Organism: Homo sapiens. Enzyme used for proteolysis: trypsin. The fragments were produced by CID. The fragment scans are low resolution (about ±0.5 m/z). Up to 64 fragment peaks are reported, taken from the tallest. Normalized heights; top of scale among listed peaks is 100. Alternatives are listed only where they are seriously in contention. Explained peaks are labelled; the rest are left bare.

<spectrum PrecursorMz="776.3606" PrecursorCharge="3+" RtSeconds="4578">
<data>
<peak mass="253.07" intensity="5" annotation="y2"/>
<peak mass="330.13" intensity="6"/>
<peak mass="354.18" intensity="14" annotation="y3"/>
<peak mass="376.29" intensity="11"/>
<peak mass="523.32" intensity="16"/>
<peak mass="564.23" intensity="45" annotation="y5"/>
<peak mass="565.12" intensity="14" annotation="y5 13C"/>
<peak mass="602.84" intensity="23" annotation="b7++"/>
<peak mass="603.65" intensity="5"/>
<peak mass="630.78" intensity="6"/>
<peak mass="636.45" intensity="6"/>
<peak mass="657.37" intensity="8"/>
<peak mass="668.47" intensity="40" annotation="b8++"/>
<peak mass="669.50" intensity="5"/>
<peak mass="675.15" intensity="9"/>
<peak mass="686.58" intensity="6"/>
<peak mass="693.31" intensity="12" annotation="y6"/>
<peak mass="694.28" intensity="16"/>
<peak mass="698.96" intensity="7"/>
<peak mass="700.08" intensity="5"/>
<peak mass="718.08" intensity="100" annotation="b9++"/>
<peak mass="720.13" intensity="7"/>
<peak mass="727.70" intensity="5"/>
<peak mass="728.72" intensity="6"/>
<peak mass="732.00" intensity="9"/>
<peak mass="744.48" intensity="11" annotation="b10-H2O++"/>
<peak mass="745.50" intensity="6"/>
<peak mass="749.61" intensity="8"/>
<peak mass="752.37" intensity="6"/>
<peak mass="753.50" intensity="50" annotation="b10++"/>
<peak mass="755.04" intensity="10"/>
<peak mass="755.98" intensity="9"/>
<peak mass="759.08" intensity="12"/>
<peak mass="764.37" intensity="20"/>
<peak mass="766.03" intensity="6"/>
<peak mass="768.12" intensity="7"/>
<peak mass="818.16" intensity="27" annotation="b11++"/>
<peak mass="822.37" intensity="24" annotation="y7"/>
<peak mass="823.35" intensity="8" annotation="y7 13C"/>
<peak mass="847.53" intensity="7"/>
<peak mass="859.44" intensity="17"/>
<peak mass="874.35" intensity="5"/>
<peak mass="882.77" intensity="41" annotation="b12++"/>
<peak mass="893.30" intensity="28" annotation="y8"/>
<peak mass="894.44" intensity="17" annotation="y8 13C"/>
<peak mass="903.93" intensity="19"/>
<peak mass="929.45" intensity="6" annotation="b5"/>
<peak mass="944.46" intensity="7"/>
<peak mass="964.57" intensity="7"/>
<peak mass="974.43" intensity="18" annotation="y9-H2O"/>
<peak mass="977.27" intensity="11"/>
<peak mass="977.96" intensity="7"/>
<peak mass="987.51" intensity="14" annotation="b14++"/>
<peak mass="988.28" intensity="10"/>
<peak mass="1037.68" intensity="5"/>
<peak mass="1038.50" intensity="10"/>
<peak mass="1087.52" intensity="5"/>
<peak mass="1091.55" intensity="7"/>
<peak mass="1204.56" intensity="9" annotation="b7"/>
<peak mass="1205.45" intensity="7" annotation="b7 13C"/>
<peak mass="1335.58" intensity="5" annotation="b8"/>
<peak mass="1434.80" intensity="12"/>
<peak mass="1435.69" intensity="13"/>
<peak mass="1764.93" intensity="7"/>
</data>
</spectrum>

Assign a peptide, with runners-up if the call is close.
[TMT6plex]-YIEYMC[Carbamidomethyl]DMVAEEPITPH
Estimated confidence: 0.99

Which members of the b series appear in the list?
b5, b7, b8, b9, b10, b11, b12 and b14.